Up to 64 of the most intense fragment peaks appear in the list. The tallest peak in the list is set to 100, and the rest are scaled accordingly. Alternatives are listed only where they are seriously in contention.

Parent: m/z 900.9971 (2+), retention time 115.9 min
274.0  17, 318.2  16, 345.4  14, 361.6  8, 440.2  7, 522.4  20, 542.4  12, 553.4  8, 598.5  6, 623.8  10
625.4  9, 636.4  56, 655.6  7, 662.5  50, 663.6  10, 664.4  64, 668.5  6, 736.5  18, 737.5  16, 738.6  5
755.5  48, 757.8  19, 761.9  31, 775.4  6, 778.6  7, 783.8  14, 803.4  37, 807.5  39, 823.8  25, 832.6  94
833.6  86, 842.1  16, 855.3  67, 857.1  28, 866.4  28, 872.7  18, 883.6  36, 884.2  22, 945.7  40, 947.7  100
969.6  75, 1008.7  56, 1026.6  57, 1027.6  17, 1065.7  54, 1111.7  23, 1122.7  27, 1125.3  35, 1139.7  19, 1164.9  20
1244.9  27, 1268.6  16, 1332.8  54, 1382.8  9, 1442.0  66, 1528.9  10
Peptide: INQLEEELGIQLFVR
Certainty: 99%
Not ruled out: none
Bond coverage: 6 of 14
Precursor neutral mass: 1799.980 Da
Residues whose order the peaks leave open: I1-L4, Q11-R15
Fragment ions: 662.5 = y5, 775.4 = y6, 832.6 = y7, 945.7 = y8, 1332.8 = y11, 598.5 = b5, 969.6 = b8, 1026.6 = b9, 1139.7 = b10, 778.6 = y13-H2O^2, 1122.7 = b10-NH3, 663.6 = y5+i, 1027.6 = b9+i

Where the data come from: The digesting enzyme was trypsin. MS2 fragmentation method: CID. MS2 resolution: low (0.5 m/z tolerance).